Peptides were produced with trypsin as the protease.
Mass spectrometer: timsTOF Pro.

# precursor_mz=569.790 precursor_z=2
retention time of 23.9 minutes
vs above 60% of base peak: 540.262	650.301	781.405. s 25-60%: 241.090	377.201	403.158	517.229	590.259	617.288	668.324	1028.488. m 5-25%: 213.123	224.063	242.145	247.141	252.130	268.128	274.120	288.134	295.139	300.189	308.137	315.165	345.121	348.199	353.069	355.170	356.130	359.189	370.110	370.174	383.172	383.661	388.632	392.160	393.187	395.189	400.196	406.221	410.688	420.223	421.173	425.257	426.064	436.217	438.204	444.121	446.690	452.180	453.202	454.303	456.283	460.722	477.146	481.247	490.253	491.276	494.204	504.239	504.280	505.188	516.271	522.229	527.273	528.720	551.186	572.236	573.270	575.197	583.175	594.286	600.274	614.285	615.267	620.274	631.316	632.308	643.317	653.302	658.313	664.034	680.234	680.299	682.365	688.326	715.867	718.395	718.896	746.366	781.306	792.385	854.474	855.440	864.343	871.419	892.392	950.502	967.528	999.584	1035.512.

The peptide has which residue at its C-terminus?
K (lysine).

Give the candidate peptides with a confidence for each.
{"NGSVLQYETK": 0.99}

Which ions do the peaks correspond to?
b3-H2O at 241.090, y3-H2O at 359.189, y3 at 377.201, y4 at 540.262, y5-H2O at 650.301, y5 at 668.324, y6 at 781.405

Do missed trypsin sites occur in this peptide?
None were missed.

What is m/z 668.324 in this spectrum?
For m/z 668.324, the assignment is y5: the last 5 residues (QYETK), charge 1+.

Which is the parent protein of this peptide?
Aerolysin-like protein (LOC113096698, A0A6P6P9K2, Carassius auratus), residues 286 to 295 (shared; other genes: 3).

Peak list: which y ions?
y3, y4, y5 and y6.